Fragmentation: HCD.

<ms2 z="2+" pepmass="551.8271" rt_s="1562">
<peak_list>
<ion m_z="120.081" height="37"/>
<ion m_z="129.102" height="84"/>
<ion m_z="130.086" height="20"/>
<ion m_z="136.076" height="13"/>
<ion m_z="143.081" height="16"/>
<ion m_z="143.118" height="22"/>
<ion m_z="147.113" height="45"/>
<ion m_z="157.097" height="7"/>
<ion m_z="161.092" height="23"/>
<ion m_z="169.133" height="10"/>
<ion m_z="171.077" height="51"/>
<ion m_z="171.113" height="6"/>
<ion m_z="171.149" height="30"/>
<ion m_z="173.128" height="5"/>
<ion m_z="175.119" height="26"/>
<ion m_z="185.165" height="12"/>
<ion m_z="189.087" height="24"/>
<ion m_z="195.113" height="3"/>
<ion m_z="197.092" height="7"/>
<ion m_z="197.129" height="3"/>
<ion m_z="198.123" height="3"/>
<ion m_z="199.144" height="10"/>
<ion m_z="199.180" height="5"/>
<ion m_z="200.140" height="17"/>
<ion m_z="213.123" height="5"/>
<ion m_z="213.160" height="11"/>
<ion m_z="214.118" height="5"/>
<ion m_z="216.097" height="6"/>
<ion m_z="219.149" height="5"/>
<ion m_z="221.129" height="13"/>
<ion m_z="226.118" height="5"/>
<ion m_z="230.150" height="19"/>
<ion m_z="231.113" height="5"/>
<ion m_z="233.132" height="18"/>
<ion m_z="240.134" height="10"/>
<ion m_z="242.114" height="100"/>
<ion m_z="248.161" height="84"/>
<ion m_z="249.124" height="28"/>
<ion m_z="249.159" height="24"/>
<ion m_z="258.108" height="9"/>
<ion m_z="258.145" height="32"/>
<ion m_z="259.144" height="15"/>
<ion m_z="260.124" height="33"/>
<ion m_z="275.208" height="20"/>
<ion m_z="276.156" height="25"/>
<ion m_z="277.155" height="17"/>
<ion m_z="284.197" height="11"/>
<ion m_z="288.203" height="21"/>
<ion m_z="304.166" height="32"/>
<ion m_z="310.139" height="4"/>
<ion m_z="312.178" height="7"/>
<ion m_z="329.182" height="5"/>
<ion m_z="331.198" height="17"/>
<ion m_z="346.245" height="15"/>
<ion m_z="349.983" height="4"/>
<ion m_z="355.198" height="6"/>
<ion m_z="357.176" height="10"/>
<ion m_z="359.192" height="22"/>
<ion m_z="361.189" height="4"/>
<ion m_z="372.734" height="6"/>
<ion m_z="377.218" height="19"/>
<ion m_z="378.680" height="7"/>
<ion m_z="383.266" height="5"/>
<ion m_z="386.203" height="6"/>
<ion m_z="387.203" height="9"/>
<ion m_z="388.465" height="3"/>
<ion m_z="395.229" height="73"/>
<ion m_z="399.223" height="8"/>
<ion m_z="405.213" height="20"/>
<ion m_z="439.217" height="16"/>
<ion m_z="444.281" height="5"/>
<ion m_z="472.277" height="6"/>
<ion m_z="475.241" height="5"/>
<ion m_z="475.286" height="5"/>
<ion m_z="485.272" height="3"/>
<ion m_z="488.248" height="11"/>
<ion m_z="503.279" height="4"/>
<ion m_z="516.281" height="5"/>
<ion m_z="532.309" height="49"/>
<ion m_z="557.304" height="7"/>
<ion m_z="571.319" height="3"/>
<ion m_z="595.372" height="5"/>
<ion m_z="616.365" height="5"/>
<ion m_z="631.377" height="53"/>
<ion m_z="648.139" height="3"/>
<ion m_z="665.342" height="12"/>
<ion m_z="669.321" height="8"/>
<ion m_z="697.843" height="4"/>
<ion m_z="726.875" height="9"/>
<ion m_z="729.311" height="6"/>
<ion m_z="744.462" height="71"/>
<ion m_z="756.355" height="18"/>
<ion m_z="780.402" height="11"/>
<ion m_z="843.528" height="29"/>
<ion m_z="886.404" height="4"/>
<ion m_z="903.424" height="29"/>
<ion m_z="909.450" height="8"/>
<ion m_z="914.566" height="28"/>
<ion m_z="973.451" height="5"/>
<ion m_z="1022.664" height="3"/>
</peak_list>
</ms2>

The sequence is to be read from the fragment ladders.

The neutral mass is 1101.640 Da for the 2+ precursor at m/z 551.8271.

Here is the y series, read from the C-terminus and starting from water plus a proton (19.018):
y1 147.113: +128.095 = K
y2 275.208: +128.095 = K
y3 346.245: +71.037 = A
y4 475.286: +129.041 = E
y5 532.309: +57.023 = G
y6 631.377: +99.068 = V
y7 744.462: +113.085 = L/I
y8 843.528: +99.066 = V
y9 914.566: +71.038 = A
From the end of the y ladder to the whole peptide (MH+): 188.08 = a gap that may be G + M, or S + T (this step gives no order)

Start at 1.007 (a proton) and follow the b series from the N-terminus:
b2 189.087: +188.080 = a gap that may be G + M, or S + T (this step gives no order)
b3 260.124: +71.037 = A
b4 359.192: +99.068 = V
b5 472.277: +113.085 = L/I

Sequence with mass gaps: <gap 188.080>AVLVGEAKK. Read L as L or I.

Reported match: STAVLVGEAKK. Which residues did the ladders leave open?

The gap of 188.080 is ST, calculated 188.080.
Peptide mass: 1101.639 Da (calculated).

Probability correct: 0.99
Fragment matches:
  129.102 y1-H2O
  130.086 y1-NH3
  147.113 y1
  161.092 a2
  171.077 b2-H2O
  189.087 b2
  242.114 b3-H2O
  258.108 int. GEA
  258.145 y5-NH3++
  260.124 b3
  275.208 y2
  284.197 int. AVL
  329.182 int. EAK
  331.198 a4
  346.245 y3
  357.176 int. VGEA
  359.192 b4
  372.734 y7++
  383.266 int. AVLV
  386.203 int. GEAK
  399.223 int. LVGE
  444.281 a5
  472.277 b5
  475.286 y4
  532.309 y5
  631.377 y6
  744.462 y7
  843.528 y8
  914.566 y9